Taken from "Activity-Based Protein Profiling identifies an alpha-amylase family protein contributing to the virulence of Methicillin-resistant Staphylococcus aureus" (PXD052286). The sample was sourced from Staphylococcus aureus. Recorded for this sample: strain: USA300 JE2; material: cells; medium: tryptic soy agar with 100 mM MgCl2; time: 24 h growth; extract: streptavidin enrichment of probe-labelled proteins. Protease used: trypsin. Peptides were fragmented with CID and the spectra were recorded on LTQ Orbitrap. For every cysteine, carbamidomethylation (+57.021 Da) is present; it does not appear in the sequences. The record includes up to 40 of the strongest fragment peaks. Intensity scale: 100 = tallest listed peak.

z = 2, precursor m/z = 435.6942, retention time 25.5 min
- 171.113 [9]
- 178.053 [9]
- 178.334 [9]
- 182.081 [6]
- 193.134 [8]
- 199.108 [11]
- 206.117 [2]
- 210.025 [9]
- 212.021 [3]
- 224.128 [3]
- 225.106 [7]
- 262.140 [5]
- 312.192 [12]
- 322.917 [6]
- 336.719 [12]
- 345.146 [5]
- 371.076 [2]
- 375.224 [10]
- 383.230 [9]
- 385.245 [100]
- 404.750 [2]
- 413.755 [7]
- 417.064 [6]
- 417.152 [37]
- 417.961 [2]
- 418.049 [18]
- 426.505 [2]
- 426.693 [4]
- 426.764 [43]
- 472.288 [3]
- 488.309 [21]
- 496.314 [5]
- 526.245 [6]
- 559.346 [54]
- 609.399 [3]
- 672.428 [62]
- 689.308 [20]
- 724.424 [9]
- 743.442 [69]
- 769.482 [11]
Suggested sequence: unknown
Neutral mass: 869.374 Da